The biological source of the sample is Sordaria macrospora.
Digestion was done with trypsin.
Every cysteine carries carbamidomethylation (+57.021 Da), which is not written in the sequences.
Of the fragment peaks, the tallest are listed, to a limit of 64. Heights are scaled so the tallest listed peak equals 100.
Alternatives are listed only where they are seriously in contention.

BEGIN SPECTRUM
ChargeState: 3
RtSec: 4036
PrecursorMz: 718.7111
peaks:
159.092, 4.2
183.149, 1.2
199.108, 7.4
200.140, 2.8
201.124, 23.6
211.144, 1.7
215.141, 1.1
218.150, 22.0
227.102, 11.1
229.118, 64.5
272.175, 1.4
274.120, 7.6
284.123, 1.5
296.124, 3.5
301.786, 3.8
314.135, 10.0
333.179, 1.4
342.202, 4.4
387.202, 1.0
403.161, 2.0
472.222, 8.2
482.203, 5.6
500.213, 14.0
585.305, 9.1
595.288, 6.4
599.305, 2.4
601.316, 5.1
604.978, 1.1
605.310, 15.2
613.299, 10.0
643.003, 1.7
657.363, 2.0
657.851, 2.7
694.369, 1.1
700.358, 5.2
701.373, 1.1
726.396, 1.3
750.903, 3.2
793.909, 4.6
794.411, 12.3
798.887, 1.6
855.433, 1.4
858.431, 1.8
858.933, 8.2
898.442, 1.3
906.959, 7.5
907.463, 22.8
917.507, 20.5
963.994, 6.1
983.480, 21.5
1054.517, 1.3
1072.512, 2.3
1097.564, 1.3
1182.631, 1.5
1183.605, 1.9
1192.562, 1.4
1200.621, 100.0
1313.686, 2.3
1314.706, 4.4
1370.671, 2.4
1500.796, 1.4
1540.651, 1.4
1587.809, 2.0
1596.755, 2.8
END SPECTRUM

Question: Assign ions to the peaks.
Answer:
y2: 218.15
y3: 333.18
y8: 917.51
y11: 1200.62
y12^2: 657.36
y14^2: 793.91
y15^2: 858.43
y16^2: 906.96
y16^3: 604.98
b2: 229.12
b3: 342.20
y2-H2O: 200.14
y11-NH3: 1183.61
y16-NH3^2: 898.44
a2: 201.12
int LP-CO: 183.15
int PE-CO: 199.11
int LP: 211.14
int PE: 227.10
int SW: 274.12
int PAD: 284.12
int PES-H2O: 296.12
int PES: 314.14
int SWI: 387.20
int ESW: 403.16
int PESW: 500.21
int PESWI: 613.30
immonium W: 159.09

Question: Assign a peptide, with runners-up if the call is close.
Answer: VELPESWIPADSRVEIDAK
Probability: 99%
Other possibilities: n/a